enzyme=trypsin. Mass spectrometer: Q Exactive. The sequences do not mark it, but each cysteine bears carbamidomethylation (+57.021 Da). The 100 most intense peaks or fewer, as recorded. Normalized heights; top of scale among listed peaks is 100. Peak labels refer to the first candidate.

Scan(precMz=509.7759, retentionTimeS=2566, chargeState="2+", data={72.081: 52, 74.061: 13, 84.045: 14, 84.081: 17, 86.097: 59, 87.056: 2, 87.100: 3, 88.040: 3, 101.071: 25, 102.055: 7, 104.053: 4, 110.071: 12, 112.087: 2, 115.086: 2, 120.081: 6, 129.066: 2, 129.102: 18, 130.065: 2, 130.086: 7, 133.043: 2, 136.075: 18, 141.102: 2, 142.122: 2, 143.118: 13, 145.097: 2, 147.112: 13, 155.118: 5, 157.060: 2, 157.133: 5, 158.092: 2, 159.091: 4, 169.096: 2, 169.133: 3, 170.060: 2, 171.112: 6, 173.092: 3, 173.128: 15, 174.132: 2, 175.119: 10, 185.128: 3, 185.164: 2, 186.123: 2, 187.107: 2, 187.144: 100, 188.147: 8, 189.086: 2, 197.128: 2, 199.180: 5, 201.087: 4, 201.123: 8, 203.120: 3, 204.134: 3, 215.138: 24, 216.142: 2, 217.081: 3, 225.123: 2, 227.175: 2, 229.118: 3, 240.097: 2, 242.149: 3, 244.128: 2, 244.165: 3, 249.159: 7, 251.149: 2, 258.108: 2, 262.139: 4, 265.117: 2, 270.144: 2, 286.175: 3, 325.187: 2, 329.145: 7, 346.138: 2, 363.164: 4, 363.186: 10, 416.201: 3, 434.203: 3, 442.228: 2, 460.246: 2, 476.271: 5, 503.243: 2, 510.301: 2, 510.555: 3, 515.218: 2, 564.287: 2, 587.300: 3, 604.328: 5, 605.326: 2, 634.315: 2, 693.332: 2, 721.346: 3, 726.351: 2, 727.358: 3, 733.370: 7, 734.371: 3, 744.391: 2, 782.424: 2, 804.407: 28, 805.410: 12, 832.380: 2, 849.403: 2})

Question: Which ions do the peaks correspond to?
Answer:
147.112,y1
262.139,y2
363.186,y3
476.271,y4
604.328,y5
733.370,y6
804.407,y7
215.138,b2
286.175,b3
129.102,y1-H2O
130.086,y1-NH3
244.128,y2-H2O
587.300,y5-NH3
197.128,b2-H2O
74.061,a1
187.144,a2
157.133,internal-LA-CO
173.092,internal-AE-CO
185.128,internal-LA
189.086,internal-TD-CO
201.087,internal-AE
217.081,internal-TD
240.097,internal-EQ-H2O
242.149,internal-QL
258.108,internal-EQ
329.145,internal-AEQ
442.228,internal-LAEQ
84.045,E-H2O immonium
84.081,K-NH3 immonium
86.097,L/I immonium
88.040,D immonium
101.071,Q immonium
102.055,E immonium
87.100,L/I immonium iso1
188.147,a2 iso1
216.142,b2 iso1
605.326,y5 iso1
734.371,y6 iso1
805.410,y7 iso1

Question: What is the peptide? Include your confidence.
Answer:
1. TLAEQLTDK: 99%

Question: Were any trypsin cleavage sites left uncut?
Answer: No missed cleavages.

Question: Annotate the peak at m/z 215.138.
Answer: It is b2 at m/z 215.138: the first 2 residues (TL), charge 1+.